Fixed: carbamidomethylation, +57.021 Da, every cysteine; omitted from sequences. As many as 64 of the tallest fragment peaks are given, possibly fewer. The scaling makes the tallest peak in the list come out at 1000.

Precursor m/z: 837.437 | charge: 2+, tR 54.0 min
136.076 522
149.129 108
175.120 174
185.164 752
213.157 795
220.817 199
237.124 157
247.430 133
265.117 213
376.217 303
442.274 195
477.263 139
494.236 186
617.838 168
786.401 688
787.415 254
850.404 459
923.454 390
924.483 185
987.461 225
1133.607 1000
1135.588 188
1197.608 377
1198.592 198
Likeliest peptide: IVYTPLHGTGEM[+15.9949]LAR, good
Explained intensity: 77%
Taxon: Streptococcus pneumoniae
Observed mass: 1672.859 Da
Assignments: 136.076: Imm-Y, 175.120: y1, 185.164: a2, 213.157: b2, 237.124: YT-CO internal, 265.117: YT internal, 376.217: b3, 442.274: y4-CH4SO, 477.263: b4, 494.236: y9++, 786.401: y8-CH4SO, 850.404: y8, 987.461: y9, 1133.607: y11-CH4SO, 1197.608: y11

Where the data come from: Organism of origin: Streptococcus pneumoniae TIGR4. The sample: strain: TIGR4; material: purified 70S ribosome; extract: in-gel trypsin digest, three gel slices. Proteolysis: trypsin. The instrument in this experiment was Q Exactive HF.